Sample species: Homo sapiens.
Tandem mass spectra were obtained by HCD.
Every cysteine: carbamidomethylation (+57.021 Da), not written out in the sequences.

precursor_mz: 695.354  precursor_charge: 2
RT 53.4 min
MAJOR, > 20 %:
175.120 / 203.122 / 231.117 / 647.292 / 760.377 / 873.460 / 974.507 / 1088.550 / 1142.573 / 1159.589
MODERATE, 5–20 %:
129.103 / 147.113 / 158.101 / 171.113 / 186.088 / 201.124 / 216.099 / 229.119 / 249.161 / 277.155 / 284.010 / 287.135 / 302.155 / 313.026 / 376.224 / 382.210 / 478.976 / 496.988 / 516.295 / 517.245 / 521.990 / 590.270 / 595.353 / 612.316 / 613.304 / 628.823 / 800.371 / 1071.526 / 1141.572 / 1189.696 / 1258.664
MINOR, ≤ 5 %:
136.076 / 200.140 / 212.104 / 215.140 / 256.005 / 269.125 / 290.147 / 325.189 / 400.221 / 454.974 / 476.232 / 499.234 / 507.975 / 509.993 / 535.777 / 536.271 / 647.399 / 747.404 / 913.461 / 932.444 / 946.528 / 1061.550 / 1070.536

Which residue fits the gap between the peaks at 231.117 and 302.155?
The distance between the peaks is 71.038, which fits the residue mass of alanine (A), 71.037.

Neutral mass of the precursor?
1388.693 Da [(m/z − 1.00728) × 2].

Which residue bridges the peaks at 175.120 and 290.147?
The distance between the peaks is 115.027, which fits the residue mass of aspartate (D), 115.027.

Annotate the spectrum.
y1 (175.120), y2 (290.147), y4 (590.270), y5 (647.292), y6 (760.377), y7 (873.460), y8 (974.507), y9 (1088.550), y10 (1159.589), y11 (1258.664), b2 (231.117), b3 (302.155), b5 (517.245), y9-H2O (1070.536), y9-NH3 (1071.526), y9-H2O++ (535.777), y9-NH3++ (536.271), y10-H2O (1141.572), y10-NH3 (1142.573), b5-H2O (499.234), b6-H2O (612.316), b6-NH3 (613.304), a2 (203.122), int(VA) (171.113), int(AN) (186.088), int(TL) (215.140), int(NT) (216.099), int(ANT-H2O) (269.125), int(ANT) (287.135), int(ANTL) (400.221)

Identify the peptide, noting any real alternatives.
MVANTLIGNWDR
Confidence: firm